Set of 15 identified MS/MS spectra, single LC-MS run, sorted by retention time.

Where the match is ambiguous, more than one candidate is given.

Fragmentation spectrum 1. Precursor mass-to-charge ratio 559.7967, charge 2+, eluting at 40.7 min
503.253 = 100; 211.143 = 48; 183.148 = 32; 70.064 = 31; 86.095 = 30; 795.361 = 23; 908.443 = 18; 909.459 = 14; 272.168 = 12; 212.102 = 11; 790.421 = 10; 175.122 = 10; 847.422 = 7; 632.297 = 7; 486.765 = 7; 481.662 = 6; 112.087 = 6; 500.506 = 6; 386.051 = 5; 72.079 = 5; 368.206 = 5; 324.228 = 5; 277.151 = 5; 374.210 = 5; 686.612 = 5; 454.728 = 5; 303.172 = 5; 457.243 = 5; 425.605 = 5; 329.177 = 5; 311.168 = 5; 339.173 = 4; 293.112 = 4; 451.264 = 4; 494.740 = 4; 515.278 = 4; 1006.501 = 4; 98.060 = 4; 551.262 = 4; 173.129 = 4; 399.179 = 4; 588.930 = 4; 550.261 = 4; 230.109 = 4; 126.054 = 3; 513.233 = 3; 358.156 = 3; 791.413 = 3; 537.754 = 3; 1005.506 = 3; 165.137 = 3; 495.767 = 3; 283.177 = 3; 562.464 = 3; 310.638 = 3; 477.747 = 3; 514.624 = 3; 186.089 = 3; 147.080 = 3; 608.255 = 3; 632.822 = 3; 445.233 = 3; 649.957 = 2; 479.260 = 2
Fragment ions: 175.12 y1; 303.17 y2; 374.21 y3; 503.25 y4; 632.30 y5; 795.36 y6; 908.44 y7; 454.73 y7 2+; 1005.51 y8; 211.14 b2; 324.23 b3; 494.74 y8-NH3 2+; 183.15 a2; 277.15 internal-LY; 293.11 internal-YE; 70.06 immonium P; 86.10 immonium L/I; 112.09 immonium R-NH3
Match: IPLYEEAQR - 99%
Precursor error: +1.9 ppm | Bond coverage: 8 of 8

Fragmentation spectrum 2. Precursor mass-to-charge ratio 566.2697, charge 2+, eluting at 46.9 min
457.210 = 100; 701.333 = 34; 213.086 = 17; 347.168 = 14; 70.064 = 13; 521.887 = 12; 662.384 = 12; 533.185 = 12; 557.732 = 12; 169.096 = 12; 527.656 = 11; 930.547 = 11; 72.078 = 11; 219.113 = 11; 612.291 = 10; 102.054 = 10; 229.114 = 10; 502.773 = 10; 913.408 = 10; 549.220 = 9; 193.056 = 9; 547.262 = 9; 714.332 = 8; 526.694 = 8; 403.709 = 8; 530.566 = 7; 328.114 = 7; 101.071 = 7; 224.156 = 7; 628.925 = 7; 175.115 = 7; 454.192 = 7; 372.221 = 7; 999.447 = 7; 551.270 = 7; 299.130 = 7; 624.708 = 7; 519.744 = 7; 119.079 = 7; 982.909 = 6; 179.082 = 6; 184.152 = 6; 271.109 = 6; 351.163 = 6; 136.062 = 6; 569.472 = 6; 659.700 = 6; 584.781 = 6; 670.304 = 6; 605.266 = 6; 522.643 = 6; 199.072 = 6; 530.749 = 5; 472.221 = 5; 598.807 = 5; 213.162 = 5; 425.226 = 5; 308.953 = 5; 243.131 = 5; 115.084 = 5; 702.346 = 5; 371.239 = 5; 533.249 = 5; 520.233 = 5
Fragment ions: 347.17 y3; 533.25 y4; 701.33 y6; 913.41 y8; 457.21 y8 2+; 219.11 b2; 70.06 immonium P
Match: FAPDPAWGDR - 90%
Precursor error: +9.1 ppm | Bond coverage: 4 of 9

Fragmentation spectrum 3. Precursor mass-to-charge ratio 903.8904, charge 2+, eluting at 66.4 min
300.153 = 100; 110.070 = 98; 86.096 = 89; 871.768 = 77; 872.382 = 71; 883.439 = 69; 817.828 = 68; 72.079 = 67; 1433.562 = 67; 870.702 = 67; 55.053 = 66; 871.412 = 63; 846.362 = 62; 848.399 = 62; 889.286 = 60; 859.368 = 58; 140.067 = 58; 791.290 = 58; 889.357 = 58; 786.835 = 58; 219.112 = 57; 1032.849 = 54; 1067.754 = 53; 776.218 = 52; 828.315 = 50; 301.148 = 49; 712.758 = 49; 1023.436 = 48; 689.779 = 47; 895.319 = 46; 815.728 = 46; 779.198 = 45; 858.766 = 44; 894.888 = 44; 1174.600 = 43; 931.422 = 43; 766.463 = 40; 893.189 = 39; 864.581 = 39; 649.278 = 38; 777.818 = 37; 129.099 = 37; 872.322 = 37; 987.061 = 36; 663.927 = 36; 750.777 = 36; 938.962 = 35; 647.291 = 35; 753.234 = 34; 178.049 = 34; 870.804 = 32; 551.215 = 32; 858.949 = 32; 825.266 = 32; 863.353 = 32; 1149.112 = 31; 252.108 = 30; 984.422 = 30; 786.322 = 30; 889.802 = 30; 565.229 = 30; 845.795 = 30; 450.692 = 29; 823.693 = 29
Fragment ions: 1023.44 y8; 689.78 y11 2+; 846.36 y14 2+; 300.15 b3; 1433.56 b12; 859.37 b14 2+; 219.11 y2-H2O; 894.89 precursor-H2O 2+; 86.10 immonium L/I; 110.07 immonium H
Match: DAIEHAM[+15.9949]DLYEEHFA - 90%
Precursor error: +5.3 ppm | Bond coverage: 6 of 14

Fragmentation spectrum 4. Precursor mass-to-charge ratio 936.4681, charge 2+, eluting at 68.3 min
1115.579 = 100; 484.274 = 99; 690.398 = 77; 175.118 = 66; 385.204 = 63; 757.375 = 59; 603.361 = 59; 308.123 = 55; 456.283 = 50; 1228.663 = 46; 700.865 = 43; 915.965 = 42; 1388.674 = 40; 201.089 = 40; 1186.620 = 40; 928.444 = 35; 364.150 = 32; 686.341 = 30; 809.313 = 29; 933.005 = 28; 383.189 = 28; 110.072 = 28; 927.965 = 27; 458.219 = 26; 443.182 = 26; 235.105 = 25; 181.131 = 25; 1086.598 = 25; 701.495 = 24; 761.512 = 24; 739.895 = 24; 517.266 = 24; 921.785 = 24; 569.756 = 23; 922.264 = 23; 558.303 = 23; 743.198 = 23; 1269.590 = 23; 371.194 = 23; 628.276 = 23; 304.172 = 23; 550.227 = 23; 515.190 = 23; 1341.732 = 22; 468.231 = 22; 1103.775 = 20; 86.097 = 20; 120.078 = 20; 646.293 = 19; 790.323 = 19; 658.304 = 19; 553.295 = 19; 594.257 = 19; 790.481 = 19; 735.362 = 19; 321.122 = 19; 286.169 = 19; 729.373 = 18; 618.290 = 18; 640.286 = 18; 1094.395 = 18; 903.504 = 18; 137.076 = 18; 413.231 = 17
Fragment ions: 175.12 y1; 603.36 y5; 690.40 y6; 903.50 y8; 1115.58 y10; 558.30 y10 2+; 1186.62 y11; 1388.67 y13; 385.20 b4; 484.27 b5; 686.34 b7; 757.38 b8; 1269.59 b13; 735.36 y14-H2O 2+; 553.30 b6-H2O; 456.28 a5; 729.37 a8; 927.97 precursor-NH3 2+; 371.19 internal-AAEV; 86.10 immonium L/I
Match: LAAEVSDAPDNVSPAFIR - 90%
Precursor error: -11.1 ppm | Bond coverage: 8 of 17

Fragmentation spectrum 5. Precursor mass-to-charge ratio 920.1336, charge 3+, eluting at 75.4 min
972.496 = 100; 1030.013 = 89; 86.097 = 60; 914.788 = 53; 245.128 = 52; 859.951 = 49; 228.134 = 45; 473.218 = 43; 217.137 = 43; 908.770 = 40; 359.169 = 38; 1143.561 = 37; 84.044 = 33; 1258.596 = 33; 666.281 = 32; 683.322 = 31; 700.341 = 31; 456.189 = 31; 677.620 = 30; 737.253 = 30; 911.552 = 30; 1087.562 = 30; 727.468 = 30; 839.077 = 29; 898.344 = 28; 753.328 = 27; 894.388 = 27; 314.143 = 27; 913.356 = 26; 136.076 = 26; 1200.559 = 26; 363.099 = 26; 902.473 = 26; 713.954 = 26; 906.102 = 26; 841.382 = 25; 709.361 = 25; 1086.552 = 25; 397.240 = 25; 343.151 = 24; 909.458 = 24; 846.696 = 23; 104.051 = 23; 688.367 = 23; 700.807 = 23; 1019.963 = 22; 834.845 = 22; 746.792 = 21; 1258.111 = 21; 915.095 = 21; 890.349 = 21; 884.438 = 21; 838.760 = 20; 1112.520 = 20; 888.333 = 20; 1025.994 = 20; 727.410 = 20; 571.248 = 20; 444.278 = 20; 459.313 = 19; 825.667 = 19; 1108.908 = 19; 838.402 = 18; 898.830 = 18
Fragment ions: 709.36 y7; 972.50 y18 2+; 1030.01 y19 2+; 1086.55 y20 2+; 1143.56 y21 2+; 245.13 b2; 359.17 b3; 473.22 b4; 700.34 b6; 456.19 b4-NH3; 683.32 b6-NH3; 217.14 a2; 84.04 immonium E-H2O; 86.10 immonium L/I; 104.05 immonium M; 136.08 immonium Y
Match: MLNNNLDPEVAERPEDLVVYGGTGR - 90%
Precursor error: +14.4 ppm | Bond coverage: 7 of 24

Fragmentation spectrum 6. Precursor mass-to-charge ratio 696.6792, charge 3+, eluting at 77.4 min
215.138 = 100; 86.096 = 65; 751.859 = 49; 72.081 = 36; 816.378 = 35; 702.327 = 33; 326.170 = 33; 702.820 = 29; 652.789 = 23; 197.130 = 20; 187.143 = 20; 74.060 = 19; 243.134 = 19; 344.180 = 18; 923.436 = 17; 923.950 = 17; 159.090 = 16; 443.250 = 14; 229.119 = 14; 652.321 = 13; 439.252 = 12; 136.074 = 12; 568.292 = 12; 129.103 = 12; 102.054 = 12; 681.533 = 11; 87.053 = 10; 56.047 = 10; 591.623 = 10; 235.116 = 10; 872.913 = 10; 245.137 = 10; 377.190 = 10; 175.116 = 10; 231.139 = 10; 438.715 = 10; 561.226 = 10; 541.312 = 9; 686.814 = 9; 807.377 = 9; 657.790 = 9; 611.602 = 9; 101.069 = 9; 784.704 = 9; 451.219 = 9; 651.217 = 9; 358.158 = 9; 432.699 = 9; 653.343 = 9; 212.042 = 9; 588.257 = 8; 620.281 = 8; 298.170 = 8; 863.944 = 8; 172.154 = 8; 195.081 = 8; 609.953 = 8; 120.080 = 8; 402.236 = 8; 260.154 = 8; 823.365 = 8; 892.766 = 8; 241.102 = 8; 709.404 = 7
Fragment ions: 74.06 y1 2+; 652.32 y5; 652.79 y11 2+; 702.33 y12 2+; 751.86 y13 2+; 816.38 y14 2+; 872.91 y15 2+; 923.44 y16 2+; 243.13 b2; 344.18 b3; 129.10 y1-H2O; 807.38 y14-H2O 2+; 326.17 b3-H2O; 439.25 b4-H2O; 568.29 b5-H2O; 102.05 a1; 215.14 a2; 229.12 internal-EV; 358.16 internal-VEE; 443.25 internal-TLEV; 72.08 immonium V; 86.10 immonium L/I; 136.07 immonium Y
Match: EITLEVVEEADAHVENYK - 90%
Precursor error: +4.7 ppm | Bond coverage: 8 of 17

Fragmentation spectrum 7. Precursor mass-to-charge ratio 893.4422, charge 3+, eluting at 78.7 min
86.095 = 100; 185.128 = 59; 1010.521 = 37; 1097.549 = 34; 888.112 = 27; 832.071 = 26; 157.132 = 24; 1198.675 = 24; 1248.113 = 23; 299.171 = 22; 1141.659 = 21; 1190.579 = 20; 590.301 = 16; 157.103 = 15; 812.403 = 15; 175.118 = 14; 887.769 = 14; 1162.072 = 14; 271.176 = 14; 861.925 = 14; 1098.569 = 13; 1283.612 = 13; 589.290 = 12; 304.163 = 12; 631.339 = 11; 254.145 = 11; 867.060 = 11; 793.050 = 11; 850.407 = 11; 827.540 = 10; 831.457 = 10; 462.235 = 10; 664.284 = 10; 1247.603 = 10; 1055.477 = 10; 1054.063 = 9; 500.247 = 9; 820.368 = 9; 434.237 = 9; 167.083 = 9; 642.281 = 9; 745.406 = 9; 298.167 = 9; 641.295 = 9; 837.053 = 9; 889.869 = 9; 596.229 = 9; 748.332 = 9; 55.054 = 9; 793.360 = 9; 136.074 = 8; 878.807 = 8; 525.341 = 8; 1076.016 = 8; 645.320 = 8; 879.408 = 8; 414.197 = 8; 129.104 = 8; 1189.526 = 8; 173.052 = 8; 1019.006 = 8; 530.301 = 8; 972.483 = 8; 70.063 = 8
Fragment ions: 175.12 y1; 304.16 y2; 589.29 y5; 812.40 y13 2+; 861.93 y14 2+; 1010.52 y17 2+; 1097.55 y19 2+; 1162.07 y20 2+; 1190.58 y21 2+; 1247.60 y22 2+; 832.07 y22 3+; 185.13 b2; 299.17 b3; 641.30 b7-H2O; 157.13 a2; 271.18 a3; 887.77 precursor-NH3 3+; 525.34 internal-PVTVK; 70.06 immonium P; 86.10 immonium L/I; 136.07 immonium Y; 1248.11 y22 2+ isotope
Match: IANGESSPVTVKPYELEQFGDLER - 90%
Precursor error: -7.0 ppm | Bond coverage: 10 of 23

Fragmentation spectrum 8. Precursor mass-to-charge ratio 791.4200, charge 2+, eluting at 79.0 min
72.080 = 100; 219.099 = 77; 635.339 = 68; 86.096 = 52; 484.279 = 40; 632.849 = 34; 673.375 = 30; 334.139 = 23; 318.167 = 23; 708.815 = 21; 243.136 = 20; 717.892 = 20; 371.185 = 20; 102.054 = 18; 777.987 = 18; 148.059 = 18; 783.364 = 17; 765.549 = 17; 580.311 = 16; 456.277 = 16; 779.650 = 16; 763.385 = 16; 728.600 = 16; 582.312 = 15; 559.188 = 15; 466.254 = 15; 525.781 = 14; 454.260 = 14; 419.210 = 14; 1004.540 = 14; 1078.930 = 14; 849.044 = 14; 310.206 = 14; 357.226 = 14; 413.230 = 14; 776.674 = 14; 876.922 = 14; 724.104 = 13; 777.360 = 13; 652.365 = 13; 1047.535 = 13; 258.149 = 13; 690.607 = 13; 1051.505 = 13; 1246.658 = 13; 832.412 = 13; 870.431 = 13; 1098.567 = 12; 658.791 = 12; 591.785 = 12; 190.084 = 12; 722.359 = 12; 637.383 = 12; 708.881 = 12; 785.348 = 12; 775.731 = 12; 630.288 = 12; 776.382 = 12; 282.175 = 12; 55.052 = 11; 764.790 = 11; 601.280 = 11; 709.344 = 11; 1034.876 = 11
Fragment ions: 148.06 y1; 219.10 y2; 318.17 y3; 419.21 y4; 1098.57 y11; 243.14 b2; 484.28 b5; 652.37 b7; 763.39 b8-H2O; 1246.66 b13-H2O; 102.05 a1; 72.08 immonium V; 86.10 immonium L/I
Match: ELLGAPAETPALTVAE - 90%
Precursor error: -2.7 ppm | Bond coverage: 7 of 15

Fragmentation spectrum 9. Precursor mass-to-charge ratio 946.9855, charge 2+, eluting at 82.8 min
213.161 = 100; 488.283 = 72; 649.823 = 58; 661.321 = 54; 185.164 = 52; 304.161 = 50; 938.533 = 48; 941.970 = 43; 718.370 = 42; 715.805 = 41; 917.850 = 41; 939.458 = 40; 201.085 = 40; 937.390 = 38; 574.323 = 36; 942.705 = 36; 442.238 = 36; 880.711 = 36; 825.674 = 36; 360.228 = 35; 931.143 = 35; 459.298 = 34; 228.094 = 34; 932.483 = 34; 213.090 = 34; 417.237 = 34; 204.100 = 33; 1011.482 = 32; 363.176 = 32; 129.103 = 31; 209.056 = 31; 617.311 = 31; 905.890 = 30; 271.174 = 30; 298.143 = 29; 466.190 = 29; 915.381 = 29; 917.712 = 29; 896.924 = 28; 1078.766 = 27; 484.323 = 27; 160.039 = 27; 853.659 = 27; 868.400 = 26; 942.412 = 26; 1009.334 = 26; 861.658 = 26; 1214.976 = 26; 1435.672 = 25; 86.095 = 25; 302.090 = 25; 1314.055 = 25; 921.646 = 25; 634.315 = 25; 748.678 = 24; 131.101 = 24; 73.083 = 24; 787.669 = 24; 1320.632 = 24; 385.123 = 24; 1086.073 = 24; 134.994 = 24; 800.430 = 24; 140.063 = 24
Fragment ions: 304.16 y2; 488.28 y4; 718.37 y6; 213.16 b2; 360.23 b3; 459.30 b4; 574.32 b5; 185.16 a2; 86.10 immonium L/I
Match: VLFVDEGTSNLTEAIER - 90%
Precursor error: +2.0 ppm | Bond coverage: 7 of 16

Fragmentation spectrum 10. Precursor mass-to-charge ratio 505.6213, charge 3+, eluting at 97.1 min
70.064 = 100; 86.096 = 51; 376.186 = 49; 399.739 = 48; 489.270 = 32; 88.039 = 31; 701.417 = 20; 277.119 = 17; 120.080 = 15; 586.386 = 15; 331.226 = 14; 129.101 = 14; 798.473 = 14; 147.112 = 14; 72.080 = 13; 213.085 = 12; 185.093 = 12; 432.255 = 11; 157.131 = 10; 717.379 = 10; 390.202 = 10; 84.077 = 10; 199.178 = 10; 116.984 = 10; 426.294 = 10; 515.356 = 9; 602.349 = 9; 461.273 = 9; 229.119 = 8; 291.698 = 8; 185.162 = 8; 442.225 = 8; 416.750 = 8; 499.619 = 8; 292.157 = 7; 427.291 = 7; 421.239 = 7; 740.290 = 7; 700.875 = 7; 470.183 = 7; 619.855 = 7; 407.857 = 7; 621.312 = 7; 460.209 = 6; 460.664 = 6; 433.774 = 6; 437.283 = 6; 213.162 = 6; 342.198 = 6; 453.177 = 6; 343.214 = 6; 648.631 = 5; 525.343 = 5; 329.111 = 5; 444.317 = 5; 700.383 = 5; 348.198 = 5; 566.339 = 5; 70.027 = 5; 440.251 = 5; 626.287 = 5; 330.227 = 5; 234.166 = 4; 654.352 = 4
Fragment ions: 147.11 y1; 444.32 y4; 515.36 y5; 586.39 y6; 701.42 y7; 798.47 y8; 399.74 y8 2+; 277.12 b2; 376.19 b3; 489.27 b4; 602.35 b5; 717.38 b6; 129.10 y1-H2O; 427.29 y4-NH3; 461.27 a4; 499.62 precursor-H2O 3+; 185.09 internal-DP-CO; 213.09 internal-DP; 229.12 internal-EV; 70.06 immonium P; 72.08 immonium V; 86.10 immonium L/I; 88.04 immonium D; 120.08 immonium F
Match: FEVLIDPDAALALK - 99%
Precursor error: +1.9 ppm | Bond coverage: 10 of 13

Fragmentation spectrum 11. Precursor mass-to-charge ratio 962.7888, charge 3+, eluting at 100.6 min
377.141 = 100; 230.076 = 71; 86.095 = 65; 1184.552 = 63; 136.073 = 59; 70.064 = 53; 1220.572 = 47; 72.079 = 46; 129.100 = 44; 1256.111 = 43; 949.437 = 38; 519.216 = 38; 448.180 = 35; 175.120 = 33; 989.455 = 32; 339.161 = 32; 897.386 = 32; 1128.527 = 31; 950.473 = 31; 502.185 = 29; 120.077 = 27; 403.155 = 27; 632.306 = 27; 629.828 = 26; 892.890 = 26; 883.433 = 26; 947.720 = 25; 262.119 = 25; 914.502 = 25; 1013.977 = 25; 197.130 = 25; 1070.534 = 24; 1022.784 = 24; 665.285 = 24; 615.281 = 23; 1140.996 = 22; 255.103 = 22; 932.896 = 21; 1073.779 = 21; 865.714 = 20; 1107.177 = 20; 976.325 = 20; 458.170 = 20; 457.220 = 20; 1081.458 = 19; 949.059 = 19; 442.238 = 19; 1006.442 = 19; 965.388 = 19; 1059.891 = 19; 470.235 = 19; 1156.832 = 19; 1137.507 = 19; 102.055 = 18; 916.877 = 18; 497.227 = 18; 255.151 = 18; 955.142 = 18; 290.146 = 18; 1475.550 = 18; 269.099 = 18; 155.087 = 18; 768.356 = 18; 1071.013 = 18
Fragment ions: 175.12 y1; 892.89 y16 2+; 949.44 y17 2+; 1013.98 y18 2+; 1184.55 y21 2+; 230.08 b2; 377.14 b3; 448.18 b4; 519.22 b5; 632.31 b6; 989.46 b9; 502.19 b5-NH3; 615.28 b6-NH3; 290.15 internal-FAA; 72.08 immonium V; 86.10 immonium L/I; 102.06 immonium E
Match: DNFAALDLELDDEDVAAIDAIDETHR - 90%
Precursor error: +8.4 ppm | Bond coverage: 9 of 25

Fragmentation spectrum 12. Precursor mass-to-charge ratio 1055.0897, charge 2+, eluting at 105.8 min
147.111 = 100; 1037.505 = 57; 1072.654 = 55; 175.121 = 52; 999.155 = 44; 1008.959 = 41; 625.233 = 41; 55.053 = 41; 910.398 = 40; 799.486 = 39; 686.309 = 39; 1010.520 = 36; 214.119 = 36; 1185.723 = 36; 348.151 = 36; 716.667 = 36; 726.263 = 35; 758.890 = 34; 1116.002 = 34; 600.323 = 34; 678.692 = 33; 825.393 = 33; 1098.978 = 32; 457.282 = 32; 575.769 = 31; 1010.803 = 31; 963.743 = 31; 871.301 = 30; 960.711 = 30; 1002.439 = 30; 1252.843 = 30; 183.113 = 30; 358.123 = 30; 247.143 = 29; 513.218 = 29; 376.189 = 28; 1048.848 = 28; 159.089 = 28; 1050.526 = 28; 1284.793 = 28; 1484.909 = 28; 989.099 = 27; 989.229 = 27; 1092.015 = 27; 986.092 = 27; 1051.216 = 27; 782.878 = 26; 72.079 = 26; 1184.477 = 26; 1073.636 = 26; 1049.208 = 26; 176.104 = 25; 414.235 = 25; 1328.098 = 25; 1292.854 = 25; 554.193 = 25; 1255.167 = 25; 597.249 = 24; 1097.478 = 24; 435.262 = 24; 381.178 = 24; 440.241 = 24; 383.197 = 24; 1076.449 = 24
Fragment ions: 175.12 y1; 435.26 y3; 1072.65 y9; 1185.72 y10; 1284.79 y11; 1484.91 y13; 625.23 b6; 1037.51 b10; 72.08 immonium V
Match: MGPSHDTVVLPQTLVVLFR - 90%
Precursor error: +9.3 ppm | Bond coverage: 6 of 18

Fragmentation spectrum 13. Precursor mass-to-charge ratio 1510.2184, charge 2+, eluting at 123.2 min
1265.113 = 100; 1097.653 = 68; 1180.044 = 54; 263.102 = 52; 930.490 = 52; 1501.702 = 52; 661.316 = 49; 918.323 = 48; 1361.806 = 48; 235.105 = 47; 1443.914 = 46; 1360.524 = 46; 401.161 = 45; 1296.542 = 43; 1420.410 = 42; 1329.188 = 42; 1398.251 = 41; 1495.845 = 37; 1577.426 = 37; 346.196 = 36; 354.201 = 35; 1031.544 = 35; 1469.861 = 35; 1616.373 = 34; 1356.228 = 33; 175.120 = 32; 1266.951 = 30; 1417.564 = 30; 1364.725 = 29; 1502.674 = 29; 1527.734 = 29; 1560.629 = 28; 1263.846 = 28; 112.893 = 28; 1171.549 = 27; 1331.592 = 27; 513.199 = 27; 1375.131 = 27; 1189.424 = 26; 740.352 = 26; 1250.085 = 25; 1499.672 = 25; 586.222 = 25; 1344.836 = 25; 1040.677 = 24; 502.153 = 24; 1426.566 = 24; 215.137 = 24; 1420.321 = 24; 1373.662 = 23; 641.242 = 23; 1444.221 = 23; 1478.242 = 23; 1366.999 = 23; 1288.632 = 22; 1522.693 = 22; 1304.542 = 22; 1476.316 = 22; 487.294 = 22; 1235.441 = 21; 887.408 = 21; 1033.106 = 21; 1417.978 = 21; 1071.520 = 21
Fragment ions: 175.12 y1; 487.29 y4; 930.49 y8; 1031.54 y9; 1527.73 y13; 1180.04 y20 2+; 1265.11 y22 2+; 263.10 b2; 661.32 b6; 887.41 b8; 1071.52 b10; 1373.66 y12-NH3; 1171.55 y20-NH3 2+; 740.35 b7-H2O; 235.11 a2; 1501.70 precursor-NH3 2+
Match: DFLDGLPEALEEYHDMITSNEILQAR - 90%
Precursor error: -1.9 ppm | Bond coverage: 10 of 25

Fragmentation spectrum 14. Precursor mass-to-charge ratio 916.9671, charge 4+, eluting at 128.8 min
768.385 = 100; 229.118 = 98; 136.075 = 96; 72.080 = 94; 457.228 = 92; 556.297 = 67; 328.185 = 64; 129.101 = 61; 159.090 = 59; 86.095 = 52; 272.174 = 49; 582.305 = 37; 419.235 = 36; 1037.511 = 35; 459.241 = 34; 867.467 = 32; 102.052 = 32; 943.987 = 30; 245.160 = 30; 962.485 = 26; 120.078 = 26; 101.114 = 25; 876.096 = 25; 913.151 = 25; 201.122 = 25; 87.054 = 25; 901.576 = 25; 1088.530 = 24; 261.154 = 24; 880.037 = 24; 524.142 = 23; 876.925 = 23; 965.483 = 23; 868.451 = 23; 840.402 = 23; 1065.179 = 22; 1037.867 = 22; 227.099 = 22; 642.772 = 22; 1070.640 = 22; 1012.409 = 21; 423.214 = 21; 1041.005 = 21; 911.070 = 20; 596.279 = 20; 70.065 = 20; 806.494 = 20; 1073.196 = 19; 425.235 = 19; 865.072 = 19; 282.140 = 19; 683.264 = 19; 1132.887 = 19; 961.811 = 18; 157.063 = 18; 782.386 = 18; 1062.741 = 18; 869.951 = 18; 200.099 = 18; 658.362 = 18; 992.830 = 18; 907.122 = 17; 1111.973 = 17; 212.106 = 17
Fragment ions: 272.17 y2; 419.24 y3; 582.31 y4; 768.39 y5; 867.47 y6; 943.99 y16 2+; 961.81 y25 3+; 229.12 b2; 328.19 b3; 457.23 b4; 556.30 b5; 782.39 b7; 201.12 a2; 425.24 internal-VEVP; 70.07 immonium P; 72.08 immonium V; 86.10 immonium L/I; 120.08 immonium F; 136.08 immonium Y; 159.09 immonium W
Match: EVVEVPEPVEWSDALVFKPADVAAGYVWYFPR - 90%
Precursor error: +2.8 ppm | Bond coverage: 11 of 31

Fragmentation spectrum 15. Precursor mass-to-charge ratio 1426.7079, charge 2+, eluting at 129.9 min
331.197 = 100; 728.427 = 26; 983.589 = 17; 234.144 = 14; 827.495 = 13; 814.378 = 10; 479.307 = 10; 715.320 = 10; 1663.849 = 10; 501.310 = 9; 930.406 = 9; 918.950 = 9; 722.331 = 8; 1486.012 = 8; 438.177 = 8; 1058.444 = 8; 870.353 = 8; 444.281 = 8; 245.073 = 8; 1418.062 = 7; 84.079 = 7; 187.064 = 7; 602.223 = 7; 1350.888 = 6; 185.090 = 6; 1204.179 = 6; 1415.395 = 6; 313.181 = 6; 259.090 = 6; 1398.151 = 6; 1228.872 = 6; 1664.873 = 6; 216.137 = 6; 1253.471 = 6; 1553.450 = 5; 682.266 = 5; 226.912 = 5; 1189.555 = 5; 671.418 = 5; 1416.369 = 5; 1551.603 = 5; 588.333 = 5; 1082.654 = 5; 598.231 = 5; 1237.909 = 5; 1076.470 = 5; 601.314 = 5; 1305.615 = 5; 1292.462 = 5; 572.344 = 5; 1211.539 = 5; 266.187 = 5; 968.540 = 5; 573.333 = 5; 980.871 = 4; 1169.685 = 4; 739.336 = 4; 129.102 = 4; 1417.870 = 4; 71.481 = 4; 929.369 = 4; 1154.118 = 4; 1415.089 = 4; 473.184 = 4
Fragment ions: 234.14 y2; 331.20 y3; 444.28 y4; 501.31 y5; 572.34 y6; 671.42 y7; 728.43 y8; 827.50 y9; 983.59 y11; 1082.65 y12; 1169.69 y13; 1663.85 y17; 245.07 b2; 473.18 b4; 602.22 b5; 715.32 b6; 814.38 b7; 1076.47 b9; 1189.56 b10; 129.10 y1-H2O; 216.14 y2-H2O; 313.18 y3-H2O; 185.09 internal-PS; 259.09 internal-EE; 84.08 immonium K-NH3
Match: DEVEELVDFIDSYESVGVVGVAGIPSK - 99%
Precursor error: -0.1 ppm | Bond coverage: 18 of 26

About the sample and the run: The sample was sourced from Haloferax mediterranei ATCC 33500. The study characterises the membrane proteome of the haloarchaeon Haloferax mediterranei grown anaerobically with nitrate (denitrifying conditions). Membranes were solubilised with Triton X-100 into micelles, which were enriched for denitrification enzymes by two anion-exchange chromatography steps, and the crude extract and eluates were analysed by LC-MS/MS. Conditions of this sample: strain: R-4 (ATCC 33500); material: membrane fraction (detergent micelles); genotype: wild type; treatment: anaerobic with 50 mM nitrate (denitrifying); time: 6 days anaerobic incubation; medium: 20% salt water with 0.5% yeast extract; extract: Triton X-100 solubilised membrane proteins; method: reversed-phase peptide LC, positive ESI QTOF, Auto MS/MS. Proteolytic enzyme: trypsin. Fragmentation was carried out by CID.